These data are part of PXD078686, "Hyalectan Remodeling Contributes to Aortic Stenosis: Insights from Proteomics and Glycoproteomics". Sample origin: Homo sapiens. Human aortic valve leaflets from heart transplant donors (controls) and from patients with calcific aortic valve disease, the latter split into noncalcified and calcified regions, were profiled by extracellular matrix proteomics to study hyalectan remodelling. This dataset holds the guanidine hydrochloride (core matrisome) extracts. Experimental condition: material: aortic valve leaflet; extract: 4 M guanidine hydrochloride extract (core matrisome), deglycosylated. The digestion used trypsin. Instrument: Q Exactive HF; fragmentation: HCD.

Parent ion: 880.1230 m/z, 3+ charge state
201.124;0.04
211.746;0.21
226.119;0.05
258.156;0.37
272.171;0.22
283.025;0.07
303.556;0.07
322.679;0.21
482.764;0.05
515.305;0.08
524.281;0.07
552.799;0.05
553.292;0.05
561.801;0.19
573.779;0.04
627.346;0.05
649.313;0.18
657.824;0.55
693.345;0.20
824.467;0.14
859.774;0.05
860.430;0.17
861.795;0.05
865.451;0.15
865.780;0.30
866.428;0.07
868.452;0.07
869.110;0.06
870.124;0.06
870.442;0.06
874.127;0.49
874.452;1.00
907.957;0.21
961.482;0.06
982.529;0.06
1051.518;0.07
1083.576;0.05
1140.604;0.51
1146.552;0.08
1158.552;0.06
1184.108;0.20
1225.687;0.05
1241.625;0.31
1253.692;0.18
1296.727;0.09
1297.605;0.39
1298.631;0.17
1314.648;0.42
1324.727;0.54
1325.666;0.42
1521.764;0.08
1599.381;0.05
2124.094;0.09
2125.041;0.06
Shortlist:
#1 RLGPLSAEGTTGLAPAGQTSEESRPR | 99%
Modifications: none; Precursor mass error: +0.0 ppm; Explained intensity: 77%; Bonds covered: 14 of 25; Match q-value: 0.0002; Observed mass: 2637.347 Da
Fragment annotation:
| m/z | ion |
|---|---|
| 874.45 | precursor-NH3+++ |
| 657.82 | y(12)++ |
| 1324.73 | b(14) |
| 1140.60 | b(12) |
| 874.13 | precursor-H2O+++ |
| 1314.65 | y(12) |
| 1297.61 | y(12)-NH3 |
| 258.16 | y(4)++ |
| 1241.63 | y(25)++ |
| 272.17 | y(2) |
| 907.96 | y(18)++ |
| 322.68 | y(5)++ |
| 1184.11 | b(24)++ |
| 693.35 | y(13)++ |
| 561.80 | b(12)-H2O++ |
| 649.31 | y(12)-NH3++ |
| 1253.69 | b(13) |
| 860.43 | y(7) |
| 824.47 | b(8) |
| 2124.09 | b(22) |
| 1296.73 | a(14) |
| 1146.55 | y(10) |
| 515.31 | y(4) |
| 1051.52 | y(21)++ |
| 961.48 | y(8) |
| 870.44 | y(17)-H2O++ |
| 982.53 | b(10) |
| 1083.58 | b(11) |
| 1225.69 | a(13) |
| 226.12 | PAG internal |
| 482.76 | b(10)-H2O++ |
| 627.35 | b(13)++ |
| 573.78 | y(10)++ |
| 201.12 | LS internal |